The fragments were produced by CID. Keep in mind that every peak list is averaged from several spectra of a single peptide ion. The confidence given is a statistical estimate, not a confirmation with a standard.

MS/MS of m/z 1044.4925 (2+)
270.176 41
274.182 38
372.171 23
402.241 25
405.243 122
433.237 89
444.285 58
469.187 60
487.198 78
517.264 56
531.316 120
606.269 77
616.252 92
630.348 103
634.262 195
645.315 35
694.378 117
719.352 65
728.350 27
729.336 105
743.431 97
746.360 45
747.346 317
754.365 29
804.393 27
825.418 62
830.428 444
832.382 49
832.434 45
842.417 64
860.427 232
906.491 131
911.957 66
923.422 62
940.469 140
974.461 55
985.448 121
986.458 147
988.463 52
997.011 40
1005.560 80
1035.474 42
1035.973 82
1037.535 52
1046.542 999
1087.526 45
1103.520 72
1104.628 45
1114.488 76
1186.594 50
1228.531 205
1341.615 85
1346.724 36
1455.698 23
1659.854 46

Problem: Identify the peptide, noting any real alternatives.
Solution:
1. ELEDFLINEC[Carbamidomethyl]MYSGIVR [99%]

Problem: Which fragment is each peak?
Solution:
m/z 270.176: int. GIV
m/z 274.182: y2+
m/z 372.171: b3+
m/z 444.285: y4+
m/z 469.187: b4-H2O+
m/z 487.198: b4+
m/z 531.316: y5+
m/z 606.269: a5+
m/z 616.252: b5-H2O+
m/z 634.262: b5+
m/z 694.378: y6+
m/z 719.352: a6+
m/z 729.336: b6-H2O+
m/z 747.346: b6+
m/z 825.418: y7+
m/z 832.434: a7+
m/z 842.417: b7-H2O+
m/z 860.427: b7+
m/z 923.422: y15++
m/z 974.461: b8+
m/z 985.448: y8+
m/z 986.458: y8+ M+1
m/z 1035.474: parent-H2O++
m/z 1035.973: parent-NH3++
m/z 1103.520: b9+
m/z 1114.488: y9+
m/z 1228.531: y10+
m/z 1341.615: y11+

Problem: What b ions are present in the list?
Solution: b3, b4, b5, b6, b7, b8 and b9.

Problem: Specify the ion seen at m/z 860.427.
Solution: The ion at m/z 860.427 is b7+, corresponding to the first 7 residues (ELEDFLI), charge 1+.